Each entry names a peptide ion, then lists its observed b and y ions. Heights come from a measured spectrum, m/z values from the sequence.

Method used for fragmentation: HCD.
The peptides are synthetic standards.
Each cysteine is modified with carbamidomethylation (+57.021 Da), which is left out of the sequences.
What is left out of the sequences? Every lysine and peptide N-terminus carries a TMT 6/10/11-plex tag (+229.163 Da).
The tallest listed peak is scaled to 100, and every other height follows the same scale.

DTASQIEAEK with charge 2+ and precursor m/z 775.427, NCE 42
{345.20, 100} "b(1)"
{376.28, 69} "y(1)"
{446.24, 52} "b(2)"
{505.32, 22} "y(2)"
{517.28, 41} "b(3)"
{576.36, 34} "y(3)"
{603.33, 5} "y(9)++"
{604.31, 36} "b(4)"
{705.40, 24} "y(4)"
{732.37, 52} "b(5)"
{818.48, 12} "y(5)"
{845.46, 15} "b(6)"
{974.50, 18} "b(7)"
{1033.57, 5} "y(7)"
{1045.54, 6} "b(8)"
{1104.61, 2} "y(8)"
{1174.58, 3} "b(9)"
{1205.66, 3} "y(9)"

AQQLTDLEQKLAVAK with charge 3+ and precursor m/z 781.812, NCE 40
{301.21, 74} "b(1)"
{376.28, 65} "y(1)"
{429.27, 65} "b(2)"
{447.31, 86} "y(2)"
{544.38, 19} "y(6)++"
{546.38, 50} "y(3)"
{557.32, 74} "b(3)"
{608.41, 29} "y(7)++"
{617.42, 75} "y(4)"
{670.41, 41} "b(4)"
{672.93, 12} "y(8)++"
{729.48, 54} "y(9)++"
{730.50, 55} "y(5)"
{771.46, 21} "b(5)"
{786.99, 9} "y(10)++"
{807.47, 49} "b(10)++"
{837.51, 17} "y(11)++"
{864.01, 36} "b(11)++"
{886.48, 100} "b(6)"
{894.06, 12} "y(12)++"
{899.53, 41} "b(12)++"
{949.06, 21} "b(13)++"
{958.09, 7} "y(13)++"
{984.58, 9} "b(14)++"
{999.57, 23} "b(7)"
{1022.11, 7} "y(14)++"
{1087.76, 9} "y(6)"
{1128.61, 33} "b(8)"
{1215.82, 5} "y(7)"
{1256.67, 16} "b(9)"
{1344.86, 4} "y(8)"
{1572.97, 4} "y(10)"
{1613.93, 2} "b(10)"
{1674.02, 4} "y(11)"
{1787.10, 1} "y(12)"

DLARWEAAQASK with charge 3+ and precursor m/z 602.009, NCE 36
{232.16, 6} "y(2)++"
{331.71, 2} "y(4)++"
{343.21, 44} "b(4)++"
{345.20, 54} "b(1)"
{376.28, 43} "y(1)"
{436.25, 7} "b(5)++"
{458.28, 20} "b(2)"
{463.31, 88} "y(2)"
{500.77, 50} "b(6)++"
{529.32, 25} "b(3)"
{534.34, 100} "y(3)"
{536.29, 18} "b(7)++"
{560.30, 1} "y(8)++"
{571.81, 19} "b(8)++"
{635.84, 48} "b(9)++"
{638.35, 4} "y(9)++"
{662.40, 49} "y(4)"
{671.36, 22} "b(10)++"
{673.87, 10} "y(10)++"
{685.42, 6} "b(4)"
{714.88, 13} "b(11)++"
{730.41, 67} "y(11)++"
{733.44, 41} "y(5)"
{804.48, 44} "y(6)"
{871.50, 2} "b(5)"
{933.52, 11} "y(7)"
{1000.54, 8} "b(6)"
{1071.58, 6} "b(7)"
{1119.60, 15} "y(8)"
{1142.62, 10} "b(8)"
{1270.67, 8} "b(9)"
{1341.71, 5} "b(10)"
{1428.74, 3} "b(11)"

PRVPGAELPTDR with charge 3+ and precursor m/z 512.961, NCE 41
{175.12, 100} "y(1)"
{242.17, 38} "b(2)++"
{244.63, 12} "y(4)++"
{290.15, 5} "y(2)"
{291.70, 2} "b(3)++"
{340.23, 1} "b(4)++"
{368.74, 6} "b(5)++"
{391.19, 10} "y(3)"
{404.26, 11} "b(6)++"
{468.78, 70} "b(7)++"
{478.25, 3} "y(9)++"
{483.32, 5} "b(2)"
{488.25, 62} "y(4)"
{525.32, 24} "b(8)++"
{573.85, 3} "b(9)++"
{582.39, 2} "b(3)"
{601.33, 25} "y(5)"
{624.37, 2} "b(10)++"
{681.88, 11} "b(11)++"
{730.37, 10} "y(6)"
{736.47, 3} "b(5)"
{801.41, 6} "y(7)"
{807.50, 7} "b(6)"
{858.43, 15} "y(8)"
{936.55, 36} "b(7)"
{955.48, 31} "y(9)"
{1049.63, 6} "b(8)"
{1054.55, 5} "y(10)"

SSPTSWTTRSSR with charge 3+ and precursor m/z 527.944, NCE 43
{175.12, 46} "y(1)"
{253.15, 2} "y(4)++"
{262.15, 7} "y(2)"
{303.67, 4} "y(5)++"
{317.20, 21} "b(1)"
{349.18, 21} "y(3)"
{354.19, 4} "y(6)++"
{404.23, 100} "b(2)"
{447.23, 7} "y(7)++"
{490.75, 7} "y(8)++"
{501.29, 2} "b(3)"
{505.28, 3} "y(4)"
{541.27, 3} "y(9)++"
{589.80, 22} "y(10)++"
{602.33, 29} "b(4)"
{606.33, 3} "y(5)"
{617.32, 5} "b(9)++"
{633.32, 13} "y(11)++"
{689.37, 38} "b(5)"
{704.36, 9} "b(11)++"
{707.38, 5} "y(6)"
{875.45, 4} "b(6)"
{893.46, 3} "y(7)"
{976.49, 2} "b(7)"
{980.49, 2} "y(8)"

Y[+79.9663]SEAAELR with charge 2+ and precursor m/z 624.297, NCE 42
{175.12, 83} "y(1)"
{288.20, 100} "y(2)"
{417.25, 6} "y(3)"
{473.20, 15} "b(1)"
{488.28, 7} "y(4)"
{559.32, 17} "y(5)"
{560.23, 6} "b(2)"
{689.27, 25} "b(3)"
{760.31, 27} "b(4)"
{775.39, 7} "y(7)"
{831.35, 24} "b(5)"
{960.39, 19} "b(6)"

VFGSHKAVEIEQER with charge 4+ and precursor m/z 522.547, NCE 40
{175.12, 31} "y(1)"
{304.16, 5} "y(2)"
{329.24, 20} "b(1)"
{372.23, 83} "b(6)+++"
{379.21, 46} "b(5)++"
{395.91, 50} "b(7)+++"
{428.93, 8} "b(8)+++"
{432.22, 22} "y(3)"
{471.95, 11} "b(9)+++"
{476.31, 12} "b(2)"
{533.33, 34} "b(3)"
{557.84, 13} "b(6)++"
{561.26, 32} "y(4)"
{593.36, 18} "b(7)++"
{620.36, 100} "b(4)"
{642.90, 5} "b(8)++"
{665.88, 23} "y(9)++"
{674.35, 36} "y(5)"
{707.42, 9} "b(9)++"
{734.41, 3} "y(10)++"
{757.42, 3} "b(5)"
{803.39, 48} "y(6)"
{806.44, 2} "y(12)++"
{879.97, 1} "y(13)++"
{902.46, 21} "y(7)"
{973.49, 25} "y(8)"